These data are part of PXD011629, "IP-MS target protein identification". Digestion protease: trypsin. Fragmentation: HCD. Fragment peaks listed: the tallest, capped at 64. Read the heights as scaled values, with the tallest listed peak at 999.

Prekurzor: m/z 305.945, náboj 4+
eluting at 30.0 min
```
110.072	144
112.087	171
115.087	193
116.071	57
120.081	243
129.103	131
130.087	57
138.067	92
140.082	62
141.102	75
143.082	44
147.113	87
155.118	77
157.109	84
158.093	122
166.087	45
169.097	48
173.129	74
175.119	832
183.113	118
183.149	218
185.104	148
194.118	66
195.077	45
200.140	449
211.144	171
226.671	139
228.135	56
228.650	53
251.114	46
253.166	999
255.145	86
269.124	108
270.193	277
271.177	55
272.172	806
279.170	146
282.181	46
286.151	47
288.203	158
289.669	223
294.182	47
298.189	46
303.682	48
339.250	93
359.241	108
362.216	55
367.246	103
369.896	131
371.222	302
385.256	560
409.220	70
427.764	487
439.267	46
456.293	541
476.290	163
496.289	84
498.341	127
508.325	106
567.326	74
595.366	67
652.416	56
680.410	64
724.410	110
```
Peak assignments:
| m/z | ion |
|---|---|
| 175.119 | y1 |
| 288.203 | y2 |
| 359.241 | y3 |
| 456.293 | y4 |
| 228.650 | y4++ |
| 371.222 | y6++ |
| 427.764 | y7++ |
| 476.290 | y8++ |
| 369.896 | y9+++ |
| 270.193 | b2 |
| 367.246 | b3 |
| 157.109 | y1-H2O |
| 158.093 | y1-NH3 |
| 271.177 | y2-NH3 |
| 439.267 | y4-NH3 |
| 595.366 | y5-NH3 |
| 298.189 | y5-NH3++ |
| 724.410 | y6-NH3 |
| 362.216 | y6-H2O++ |
| 253.166 | b2-NH3 |
| 339.250 | a3 |
| 141.102 | int PA-CO |
| 169.097 | int PA |
| 183.149 | int PL-CO |
| 211.144 | int PL |
| 282.181 | int PAL |
| 286.151 | int ER |
| 496.289 | int RPLE |
| 112.087 | immonium R-NH3 |
Hits: {"LRPLERPALR": "confident, 99%"}
Mods: none; Molecular formula: C54H97N19O13; Explained intensity: 54%; Backbone bonds with an ion: 8 of 9; Precursor neutral mass: 1219.751 Da